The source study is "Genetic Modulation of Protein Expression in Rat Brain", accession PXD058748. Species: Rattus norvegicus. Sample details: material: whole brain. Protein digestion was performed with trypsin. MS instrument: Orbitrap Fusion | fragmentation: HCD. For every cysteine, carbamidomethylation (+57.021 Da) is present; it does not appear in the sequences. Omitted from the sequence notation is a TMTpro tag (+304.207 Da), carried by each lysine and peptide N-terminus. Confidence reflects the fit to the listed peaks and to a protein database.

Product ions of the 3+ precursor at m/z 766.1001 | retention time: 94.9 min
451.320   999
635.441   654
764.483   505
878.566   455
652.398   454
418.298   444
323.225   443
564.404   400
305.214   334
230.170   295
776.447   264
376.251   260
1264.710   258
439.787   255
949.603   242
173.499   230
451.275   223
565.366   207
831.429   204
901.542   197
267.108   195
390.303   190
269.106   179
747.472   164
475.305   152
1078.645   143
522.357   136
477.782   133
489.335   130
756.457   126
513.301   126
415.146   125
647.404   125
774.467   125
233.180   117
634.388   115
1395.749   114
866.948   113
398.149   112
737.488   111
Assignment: IFSIIAEGEMHEAIK
Est. probability: 99%
Calculated mass: 2295.2794 Da
Precursor mass error: -0.4 ppm
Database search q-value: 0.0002
Source protein: Importin 5 (Ipo5, A0ABK0LAL4)
Protein positions: 1183-1197
Assignments: y1 +K (451.320); y2 +I (564.404); y3 +A (635.441); y4 +E (764.483); y5 +H (901.542); y5^2 (451.275); b1 +I (418.298); b2 +F (565.366); b3 +S (652.398); b5 +II (878.566); b6 +A (949.603); b7 +E (1078.645); b9 +GE (1264.710); b10 +M (1395.749); b12^2 +HE (831.429); b13^2 +A (866.948); b3-H2O (634.388); b4-H2O (747.472); a1 (390.303); int(HE) (267.108); int(MH) (269.106); int(EMH) (398.149); intact tag (305.214)